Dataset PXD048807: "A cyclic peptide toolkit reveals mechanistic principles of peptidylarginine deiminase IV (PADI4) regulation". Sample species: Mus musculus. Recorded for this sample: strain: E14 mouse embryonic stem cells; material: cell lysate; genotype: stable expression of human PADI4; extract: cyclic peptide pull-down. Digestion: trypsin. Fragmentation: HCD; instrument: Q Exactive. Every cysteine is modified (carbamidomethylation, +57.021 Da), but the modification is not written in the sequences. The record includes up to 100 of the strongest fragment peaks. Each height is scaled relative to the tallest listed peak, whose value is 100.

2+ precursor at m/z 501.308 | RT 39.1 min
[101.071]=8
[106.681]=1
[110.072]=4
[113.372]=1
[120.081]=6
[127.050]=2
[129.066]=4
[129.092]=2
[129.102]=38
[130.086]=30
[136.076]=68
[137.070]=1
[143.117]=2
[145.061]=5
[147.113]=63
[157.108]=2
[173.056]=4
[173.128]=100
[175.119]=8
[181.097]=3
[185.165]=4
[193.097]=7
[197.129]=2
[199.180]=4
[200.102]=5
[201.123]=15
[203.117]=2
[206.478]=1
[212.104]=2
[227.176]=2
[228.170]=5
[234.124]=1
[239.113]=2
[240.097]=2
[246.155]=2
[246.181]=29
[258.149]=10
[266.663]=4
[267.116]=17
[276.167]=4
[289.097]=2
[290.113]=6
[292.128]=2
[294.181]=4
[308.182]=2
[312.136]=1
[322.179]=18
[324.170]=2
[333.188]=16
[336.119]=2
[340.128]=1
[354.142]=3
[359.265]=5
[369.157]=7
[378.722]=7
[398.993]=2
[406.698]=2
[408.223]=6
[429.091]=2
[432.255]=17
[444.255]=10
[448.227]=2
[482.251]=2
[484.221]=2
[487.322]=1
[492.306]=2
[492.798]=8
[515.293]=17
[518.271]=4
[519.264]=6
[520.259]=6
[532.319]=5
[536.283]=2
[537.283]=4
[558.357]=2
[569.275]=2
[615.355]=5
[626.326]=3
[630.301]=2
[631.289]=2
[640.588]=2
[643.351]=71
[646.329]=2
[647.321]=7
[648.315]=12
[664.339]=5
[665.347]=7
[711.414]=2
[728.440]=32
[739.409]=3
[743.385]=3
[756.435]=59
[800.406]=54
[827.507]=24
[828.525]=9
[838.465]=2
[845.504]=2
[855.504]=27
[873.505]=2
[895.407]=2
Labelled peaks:
147.113: y(1)
246.181: y(2)
359.265: y(3)
487.322: y(4)
558.357: y(5)
845.504: y(8)
444.255: b(4)
515.293: b(5)
258.149: b(5)++
643.351: b(6)
322.179: b(6)++
756.435: b(7)
378.722: b(7)++
855.504: b(8)
129.102: y(1)-H2O
130.086: y(1)-NH3
228.170: y(2)-H2O
626.326: b(6)-NH3
739.409: b(7)-NH3
615.355: a(6)
728.440: a(7)
827.507: a(8)
492.306: prec-H2O++
492.798: prec-NH3++
101.071: immonium Q
Potential peptides:
* RSTVAQLVK: 0.99
Modifications: none
Molecular formula: C43H80N14O13
Backbone bonds with an ion: 6 of 8
Protein match: ATP synthase F(1) complex subunit alpha, mitochondrial (Atp5f1a, Q03265)
Protein positions: 253-261
Taxon: Mus musculus
Order taken from the database: S2-V4
Likely also present: DGYQQNFK (2+), giving b(2) 173.056, y(2) 294.181, b(3) 336.119, y(3) 408.223, y(4) 536.283, y(5) 664.339